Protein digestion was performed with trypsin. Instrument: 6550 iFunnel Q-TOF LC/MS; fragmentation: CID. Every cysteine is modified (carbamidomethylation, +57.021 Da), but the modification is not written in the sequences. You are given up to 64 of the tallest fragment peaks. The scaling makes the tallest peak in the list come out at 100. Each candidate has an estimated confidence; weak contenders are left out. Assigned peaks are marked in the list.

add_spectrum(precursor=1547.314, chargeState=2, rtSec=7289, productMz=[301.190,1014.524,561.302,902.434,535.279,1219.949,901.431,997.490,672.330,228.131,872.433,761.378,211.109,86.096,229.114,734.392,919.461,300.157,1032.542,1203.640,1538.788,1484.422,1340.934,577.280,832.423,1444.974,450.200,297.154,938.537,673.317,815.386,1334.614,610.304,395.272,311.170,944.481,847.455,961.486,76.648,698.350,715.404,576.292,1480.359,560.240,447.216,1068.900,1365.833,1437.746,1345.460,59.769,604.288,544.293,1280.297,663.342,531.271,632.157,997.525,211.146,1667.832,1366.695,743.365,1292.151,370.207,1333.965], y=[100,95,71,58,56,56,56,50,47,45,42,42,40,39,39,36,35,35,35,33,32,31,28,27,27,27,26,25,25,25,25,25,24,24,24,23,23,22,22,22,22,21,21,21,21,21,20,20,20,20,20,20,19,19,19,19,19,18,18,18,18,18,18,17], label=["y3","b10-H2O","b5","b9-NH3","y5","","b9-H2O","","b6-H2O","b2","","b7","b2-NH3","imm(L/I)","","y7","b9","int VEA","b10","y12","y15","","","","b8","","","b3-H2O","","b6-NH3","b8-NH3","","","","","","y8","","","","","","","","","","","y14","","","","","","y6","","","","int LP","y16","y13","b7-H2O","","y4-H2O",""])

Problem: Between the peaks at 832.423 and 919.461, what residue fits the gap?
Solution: The spacing comes out at 87.038. That corresponds to serine (S), residue mass 87.032.

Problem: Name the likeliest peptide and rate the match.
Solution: NLSFVEAASLPLALETAYGGLELAQFSPGK, near certain, 99%

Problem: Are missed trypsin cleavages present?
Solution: Missed sites: 0.

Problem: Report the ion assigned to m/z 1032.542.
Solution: What appears at m/z 1032.542 is b10, namely the first 10 residues (NLSFVEAASL), charge 1+.